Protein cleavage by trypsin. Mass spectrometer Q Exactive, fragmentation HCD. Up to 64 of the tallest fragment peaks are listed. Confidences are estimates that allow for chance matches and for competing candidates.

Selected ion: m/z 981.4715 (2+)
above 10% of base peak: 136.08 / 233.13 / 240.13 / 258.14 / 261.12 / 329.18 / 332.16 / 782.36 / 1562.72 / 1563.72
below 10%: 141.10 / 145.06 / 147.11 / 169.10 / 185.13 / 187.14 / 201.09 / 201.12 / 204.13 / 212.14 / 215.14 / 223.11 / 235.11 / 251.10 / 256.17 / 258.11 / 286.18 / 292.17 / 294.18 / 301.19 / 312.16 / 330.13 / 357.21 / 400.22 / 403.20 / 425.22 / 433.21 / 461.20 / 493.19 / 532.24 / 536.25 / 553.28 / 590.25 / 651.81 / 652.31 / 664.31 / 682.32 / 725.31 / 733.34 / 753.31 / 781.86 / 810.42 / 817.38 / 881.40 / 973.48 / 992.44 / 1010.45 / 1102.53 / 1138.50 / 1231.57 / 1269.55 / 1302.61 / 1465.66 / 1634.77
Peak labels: 147.11 y(1) +K | 294.18 y(2) +F | 425.22 y(3) +M | 553.28 y(4) +Q | 682.32 y(5) +E | 810.42 y(6) +K | 973.48 y(7) +Y | 1102.53 y(8) +E | 1231.57 y(9) +E | 1302.61 y(10) +A | 651.81 y(10)(2+) | 1465.66 y(11) +Y | 733.34 y(11)(2+) | 1562.72 y(12) +P | 781.86 y(12)(2+) | 817.38 y(13)(2+) +A | 145.06 b(1) +[Carbamyl]-T | 258.14 b(2) +L | 329.18 b(3) +A | 400.22 b(4) +A | 536.25 y(4)-NH3 | 664.31 y(5)-H2O | 240.13 b(2)-H2O | 301.19 a(3) | 141.10 AP-CO internal | 169.10 AP internal | 185.13 LA internal | 201.09 AE internal | 233.13 PY-CO internal | 235.11 YA internal | 256.17 LAA internal | 258.11 EQ internal | 261.12 PY internal | 292.17 YK internal | 330.13 AEE internal | 332.16 APY internal | 403.20 AAPY internal | 461.20 PYAE internal | 493.19 YAEE internal | 590.25 PYAEE internal | 753.31 PYAEEY internal | 136.08 immonium Y | 652.31 y(10)(2+) isotope | 782.36 y(12)(2+) isotope | 1563.72 y(12) isotope
Interpretation: [Carbamyl]-TLAAPYAEEYKEQMFK (90%)
Modified residues: carbamylation on the N-terminus
Calculated monoisotopic mass: 1960.9241 Da
Precursor error: +2.2 ppm
Intensity explained: 87%
Measured neutral mass: 1960.928 Da
Order not fixed by the main ion series: none